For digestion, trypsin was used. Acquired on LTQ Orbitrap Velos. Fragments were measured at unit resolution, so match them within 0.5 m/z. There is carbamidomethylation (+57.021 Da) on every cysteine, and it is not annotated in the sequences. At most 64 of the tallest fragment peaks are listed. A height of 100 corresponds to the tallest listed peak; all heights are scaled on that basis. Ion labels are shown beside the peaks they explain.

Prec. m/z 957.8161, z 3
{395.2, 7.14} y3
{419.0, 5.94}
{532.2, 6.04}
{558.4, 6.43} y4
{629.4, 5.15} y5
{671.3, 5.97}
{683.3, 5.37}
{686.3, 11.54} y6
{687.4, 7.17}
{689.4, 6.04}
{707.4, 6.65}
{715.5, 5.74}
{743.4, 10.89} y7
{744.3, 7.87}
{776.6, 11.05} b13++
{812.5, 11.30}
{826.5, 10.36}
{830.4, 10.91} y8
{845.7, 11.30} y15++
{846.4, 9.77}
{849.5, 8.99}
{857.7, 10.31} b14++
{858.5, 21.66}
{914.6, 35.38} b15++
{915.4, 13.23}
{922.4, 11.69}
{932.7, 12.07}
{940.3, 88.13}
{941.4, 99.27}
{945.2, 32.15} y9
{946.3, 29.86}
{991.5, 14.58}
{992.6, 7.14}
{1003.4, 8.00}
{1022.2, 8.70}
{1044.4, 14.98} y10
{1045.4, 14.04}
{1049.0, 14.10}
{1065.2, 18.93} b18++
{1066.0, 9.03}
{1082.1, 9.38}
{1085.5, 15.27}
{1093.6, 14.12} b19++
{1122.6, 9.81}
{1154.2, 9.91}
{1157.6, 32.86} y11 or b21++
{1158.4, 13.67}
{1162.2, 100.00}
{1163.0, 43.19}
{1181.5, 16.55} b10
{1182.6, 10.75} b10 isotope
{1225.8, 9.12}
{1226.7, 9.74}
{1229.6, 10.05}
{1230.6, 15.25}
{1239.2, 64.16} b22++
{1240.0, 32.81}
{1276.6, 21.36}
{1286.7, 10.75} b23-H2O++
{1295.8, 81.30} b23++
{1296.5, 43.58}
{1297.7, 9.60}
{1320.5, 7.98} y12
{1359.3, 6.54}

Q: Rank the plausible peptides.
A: AQEIAM(+15.99)QNR(+10.01)LPCIYLVDSGGAYLPR(+10.01)
Probability: 99%

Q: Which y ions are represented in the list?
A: y3, y4, y5, y6, y7, y8, y9, y10, y12 and y15.